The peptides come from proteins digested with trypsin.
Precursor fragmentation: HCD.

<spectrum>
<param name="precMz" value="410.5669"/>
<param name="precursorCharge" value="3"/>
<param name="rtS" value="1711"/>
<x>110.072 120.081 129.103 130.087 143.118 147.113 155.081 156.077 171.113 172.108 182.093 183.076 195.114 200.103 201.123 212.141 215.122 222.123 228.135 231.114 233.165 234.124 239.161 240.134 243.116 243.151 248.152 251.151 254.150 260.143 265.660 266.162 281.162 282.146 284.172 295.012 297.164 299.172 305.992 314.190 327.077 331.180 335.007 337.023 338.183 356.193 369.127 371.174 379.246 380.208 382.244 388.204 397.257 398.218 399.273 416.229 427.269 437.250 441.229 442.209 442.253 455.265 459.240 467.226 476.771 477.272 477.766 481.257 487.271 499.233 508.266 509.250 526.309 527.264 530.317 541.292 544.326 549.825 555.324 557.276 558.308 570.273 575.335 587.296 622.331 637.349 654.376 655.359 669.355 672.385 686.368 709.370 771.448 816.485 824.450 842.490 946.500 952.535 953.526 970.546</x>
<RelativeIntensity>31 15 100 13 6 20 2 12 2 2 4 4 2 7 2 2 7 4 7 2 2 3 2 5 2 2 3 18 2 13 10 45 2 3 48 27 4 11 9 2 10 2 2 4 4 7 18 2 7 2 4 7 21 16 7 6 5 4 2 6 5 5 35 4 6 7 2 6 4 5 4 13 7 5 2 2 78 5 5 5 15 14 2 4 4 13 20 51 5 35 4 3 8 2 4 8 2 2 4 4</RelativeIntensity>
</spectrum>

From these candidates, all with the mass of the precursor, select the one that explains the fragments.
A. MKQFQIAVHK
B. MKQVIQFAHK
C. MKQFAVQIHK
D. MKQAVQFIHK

Best fit: D
Matches (b and y ions) = 8 for A, 9 for B, 9 for C and 14 for D.

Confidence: 99%
Annotation: 147.113 [y1], 284.172 [y2], 397.257 [y3], 544.326 [y4], 672.385 [y5], 771.448 [y6], 842.490 [y7], 970.546 [y8], 549.825 [y9 2+], 260.143 [b2], 388.204 [b3], 459.240 [b4], 558.308 [b5], 686.368 [b6], 129.103 [y1-H2O], 130.087 [y1-NH3], 266.162 [y2-H2O], 379.246 [y3-H2O], 655.359 [y5-NH3], 953.526 [y8-NH3], 243.116 [b2-NH3], 371.174 [b3-NH3], 441.229 [b4-H2O], 442.209 [b4-NH3], 530.317 [a5], 143.118 [int AV-CO], 171.113 [int AV], 172.108 [int QA-CO], 200.103 [int QA], 228.135 [int VQ], 251.151 [int IH], 299.172 [int QAV], 398.218 [int FIH], 427.269 [int KQAV], 110.072 [imm H], 120.081 [imm F]